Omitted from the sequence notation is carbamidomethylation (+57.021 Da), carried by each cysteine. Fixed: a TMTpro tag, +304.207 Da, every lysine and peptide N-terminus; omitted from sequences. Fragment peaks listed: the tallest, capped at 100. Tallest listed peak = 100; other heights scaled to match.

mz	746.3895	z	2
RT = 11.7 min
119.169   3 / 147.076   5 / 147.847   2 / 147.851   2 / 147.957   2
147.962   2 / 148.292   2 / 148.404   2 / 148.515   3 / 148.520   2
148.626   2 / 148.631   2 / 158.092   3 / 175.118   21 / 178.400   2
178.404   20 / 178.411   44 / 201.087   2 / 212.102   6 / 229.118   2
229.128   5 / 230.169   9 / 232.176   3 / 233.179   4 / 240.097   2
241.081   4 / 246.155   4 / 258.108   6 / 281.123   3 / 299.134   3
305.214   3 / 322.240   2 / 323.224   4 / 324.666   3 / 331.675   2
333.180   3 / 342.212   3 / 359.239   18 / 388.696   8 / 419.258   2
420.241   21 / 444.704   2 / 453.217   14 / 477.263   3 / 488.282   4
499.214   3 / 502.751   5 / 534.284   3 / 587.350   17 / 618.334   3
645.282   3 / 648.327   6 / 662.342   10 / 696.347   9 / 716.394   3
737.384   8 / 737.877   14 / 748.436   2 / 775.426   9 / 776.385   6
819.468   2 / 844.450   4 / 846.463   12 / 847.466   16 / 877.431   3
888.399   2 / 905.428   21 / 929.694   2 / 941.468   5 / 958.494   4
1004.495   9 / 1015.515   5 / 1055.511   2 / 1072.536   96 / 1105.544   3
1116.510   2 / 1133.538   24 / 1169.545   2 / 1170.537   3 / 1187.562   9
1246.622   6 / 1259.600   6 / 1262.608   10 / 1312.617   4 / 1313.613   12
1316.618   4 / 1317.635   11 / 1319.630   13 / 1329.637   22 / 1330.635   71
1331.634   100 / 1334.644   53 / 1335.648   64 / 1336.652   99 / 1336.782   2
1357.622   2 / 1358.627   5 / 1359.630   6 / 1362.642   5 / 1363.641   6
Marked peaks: y1 +R = 175.118; y2 +A = 246.155; y3 +I = 359.239; y4 +E = 488.282; y5 +V = 587.350; y6 +E = 716.394; y7 +Q = 844.450; y8 +N = 958.494; y9 +G = 1015.515; y10 +G = 1072.536; b1 +D = 420.241; b2 +G = 477.263; b3 +G = 534.284; b4 +N = 648.327; b5 +Q = 776.385; b6 +E = 905.428; b7 +V = 1004.495; b8 +E = 1133.538; b9 +I = 1246.622; y1-NH3 = 158.092; y2-NH3 = 229.128; y3-NH3 = 342.212; y8-NH3 = 941.468; y10-NH3 = 1055.511; b6-NH3 = 888.399; b8-NH3 = 1116.510; a6 = 877.431; a8 = 1105.544; precursor-H2O 2+ = 737.384; precursor-NH3 2+ = 737.877; cleaved tag = 305.214
Top candidate: DGGNQEVEIAR [99%]
PTMs: only the fixed ones; Monoisotopic mass: 1490.7650 Da; Mass error: -0.4 ppm; Explained intensity: 30%; Protein: cAMP-dependent protein kinase type II-alpha regulatory subunit (PRKAR2A, P13861); Protein's organism: Homo sapiens

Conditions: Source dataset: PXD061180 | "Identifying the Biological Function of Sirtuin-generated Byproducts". In terms of species, the sample is from Homo sapiens. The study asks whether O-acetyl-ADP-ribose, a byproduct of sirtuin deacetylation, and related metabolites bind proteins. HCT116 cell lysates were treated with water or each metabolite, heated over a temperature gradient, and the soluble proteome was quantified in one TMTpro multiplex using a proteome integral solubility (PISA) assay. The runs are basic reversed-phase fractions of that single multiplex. Sample details: strain: HCT116; material: cell lysate; extract: soluble fraction after 48-58 °C heat gradient; multiplexed treatments: water control, O-acetyl-ADP-ribose, ADP-ribose, nicotinamide, NAD, AMP (1 mM each). Peptides were generated by digestion with trypsin. MS/MS on Orbitrap Fusion Lumos, fragmentation by HCD.